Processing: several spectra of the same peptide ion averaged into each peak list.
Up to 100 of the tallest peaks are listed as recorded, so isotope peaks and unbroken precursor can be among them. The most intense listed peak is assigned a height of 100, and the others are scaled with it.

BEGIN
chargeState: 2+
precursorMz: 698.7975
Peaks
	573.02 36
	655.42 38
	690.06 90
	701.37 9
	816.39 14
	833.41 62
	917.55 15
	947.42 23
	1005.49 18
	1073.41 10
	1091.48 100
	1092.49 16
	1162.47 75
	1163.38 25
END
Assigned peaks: {"573.02": "y10-18^2", "655.42": "y11^2", "690.06": "precursor-18^2", "701.37": "b7", "816.39": "b8", "833.41": "y6", "947.42": "y7", "1073.41": "y9-18", "1091.48": "y9", "1092.49": "y9 isotope", "1162.47": "y10", "1163.38": "y10 isotope"}
Match: SFASGNHDEYNR
Reliability: 99%
Modifications: none
Calculated monoisotopic mass: 1395.5804 Da
Intensity explained: 94%
Cleavages seen: 7 of 11
Organism: Escherichia coli
Order taken from the database: S4-G5, E9-R12

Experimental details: In terms of species, the sample is from Escherichia coli. Dissociation method: HCD. The fragment scans are low resolution (about ±0.5 m/z).